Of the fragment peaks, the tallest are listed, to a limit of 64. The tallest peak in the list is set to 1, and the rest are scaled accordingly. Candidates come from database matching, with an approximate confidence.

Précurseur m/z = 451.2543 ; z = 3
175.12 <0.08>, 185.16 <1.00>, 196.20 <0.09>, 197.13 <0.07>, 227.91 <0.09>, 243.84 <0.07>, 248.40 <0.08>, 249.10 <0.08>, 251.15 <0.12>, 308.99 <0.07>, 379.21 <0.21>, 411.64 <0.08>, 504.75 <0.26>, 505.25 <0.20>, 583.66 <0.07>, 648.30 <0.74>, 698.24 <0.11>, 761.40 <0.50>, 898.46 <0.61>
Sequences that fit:
1) VILQHLSEAWR (0.90)
PTMs: none | Precursor mass error: +0.2 ppm | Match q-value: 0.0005 | Protein match: Pre-mRNA-splicing factor 8 homolog (prp-8, P34369) | Species: Caenorhabditis elegans | Neutral mass: 1350.741 Da | Stretches of unproven order: V1-Q4, S7-W10
Ions assigned: 185.16 is a2 | 648.30 is y5 | 898.46 is y7 | 761.40 is y6 | 504.75 is y8-H2O++ | 379.21 is internal-LQH | 505.25 is y8-NH3++ | 251.15 is internal-HL | 175.12 is y1

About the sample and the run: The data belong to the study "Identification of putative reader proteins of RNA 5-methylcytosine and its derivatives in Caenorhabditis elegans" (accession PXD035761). The sample originates from Caenorhabditis elegans. Recorded for this sample: material: whole worm lysate, RNA bait pulldown; time: gravid adult; medium: NGM plates with E. coli HB101. Proteins were digested with trypsin. Spectra were acquired on Q Exactive. Fragment m/z values are singly charged equivalents where a charge could be assigned, and as recorded otherwise.